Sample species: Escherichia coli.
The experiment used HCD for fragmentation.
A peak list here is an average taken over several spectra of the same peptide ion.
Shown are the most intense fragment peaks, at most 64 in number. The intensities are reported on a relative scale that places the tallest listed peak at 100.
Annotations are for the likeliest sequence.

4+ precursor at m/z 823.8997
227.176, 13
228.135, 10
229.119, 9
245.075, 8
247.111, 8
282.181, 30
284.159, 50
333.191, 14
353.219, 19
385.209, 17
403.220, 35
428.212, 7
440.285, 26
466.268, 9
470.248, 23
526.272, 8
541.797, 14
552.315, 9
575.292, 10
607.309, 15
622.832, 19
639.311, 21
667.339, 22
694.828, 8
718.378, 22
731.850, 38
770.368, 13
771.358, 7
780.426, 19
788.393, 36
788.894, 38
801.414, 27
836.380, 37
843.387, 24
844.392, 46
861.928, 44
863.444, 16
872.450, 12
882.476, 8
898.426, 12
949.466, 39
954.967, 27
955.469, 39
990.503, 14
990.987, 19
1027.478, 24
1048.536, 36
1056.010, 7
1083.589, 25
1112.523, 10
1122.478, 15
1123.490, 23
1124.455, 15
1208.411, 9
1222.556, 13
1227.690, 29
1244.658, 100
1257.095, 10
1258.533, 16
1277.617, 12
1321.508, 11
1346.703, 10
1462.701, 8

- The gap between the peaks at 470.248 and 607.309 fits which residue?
  The match is histidine (H): gap 137.061, residue mass 137.059.

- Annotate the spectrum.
  282.181 -> b3 | 333.191 -> y3 | 353.219 -> b4 | 403.220 -> int. ITST | 428.212 -> int. AQDI | 470.248 -> y4 | 552.315 -> b6 | 607.309 -> y5 | 639.311 -> y10++ | 667.339 -> b7 | 694.828 -> y11-NH3++ | 731.850 -> y12++ | 770.368 -> y6 | 780.426 -> b8 | 788.393 -> y13++ | 788.894 -> y13++ isotope | 861.928 -> y14++ | 898.426 -> y7 | 954.967 -> y15++ | 955.469 -> y15++ isotope | 1027.478 -> y8 | 1112.523 -> y18++ | 1257.095 -> y21++ | 1277.617 -> y10 | 1462.701 -> y12

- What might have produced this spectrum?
  - APLAAQDITSTDEAWFIGQHLEQYHHASR: 99%

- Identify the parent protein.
  Uncharacterized protein YphG (yphG, P76585), residues 450 to 478.

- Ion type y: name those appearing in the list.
  y3, y4, y5, y6, y7, y8, y10, y12, y13, y14, y15, y18 and y21.